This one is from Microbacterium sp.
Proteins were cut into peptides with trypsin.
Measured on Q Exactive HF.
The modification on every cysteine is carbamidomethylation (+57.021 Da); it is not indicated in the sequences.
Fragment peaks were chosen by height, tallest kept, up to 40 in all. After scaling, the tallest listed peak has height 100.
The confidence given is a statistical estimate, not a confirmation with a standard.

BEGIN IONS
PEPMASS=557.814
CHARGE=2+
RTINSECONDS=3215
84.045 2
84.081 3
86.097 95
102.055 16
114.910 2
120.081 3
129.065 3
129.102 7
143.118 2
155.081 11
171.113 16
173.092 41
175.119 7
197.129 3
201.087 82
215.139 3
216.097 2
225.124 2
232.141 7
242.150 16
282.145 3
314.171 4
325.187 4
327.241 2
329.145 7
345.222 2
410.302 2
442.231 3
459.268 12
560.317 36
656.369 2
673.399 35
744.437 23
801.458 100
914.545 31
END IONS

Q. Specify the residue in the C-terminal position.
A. Arginine (R).

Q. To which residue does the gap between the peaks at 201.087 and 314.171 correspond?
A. Between the peaks lies a gap of 113.084, matching leucine or isoleucine (L/I), for which the residue mass is 113.084.

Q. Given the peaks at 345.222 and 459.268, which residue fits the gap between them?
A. The peaks are 114.046 apart, matching asparagine (N) with residue mass 114.043.

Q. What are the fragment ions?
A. 175.12 y1 +R, 232.14 y2 +G, 345.22 y3 +L, 459.27 y4 +N, 560.32 y5 +T, 673.40 y6 +L, 744.44 y7 +A, 801.46 y8 +G, 914.55 y9 +I, 201.09 b2 +AE, 314.17 b3 +I, 442.23 b5 +GA, 656.37 b7 +LT, 173.09 a2, 129.07 int. GA, 143.12 int. IG-CO, 171.11 int. IG, 197.13 int. LT-H2O, 215.14 int. LT, 216.10 int. TN, 242.15 int. IGA, 84.05 immonium E-H2O, 86.10 immonium L/I, 102.06 immonium E

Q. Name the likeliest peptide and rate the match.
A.
#1 AEIGALTNLGR: 99%

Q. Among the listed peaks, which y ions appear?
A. y1, y2, y3, y4, y5, y6, y7, y8 and y9.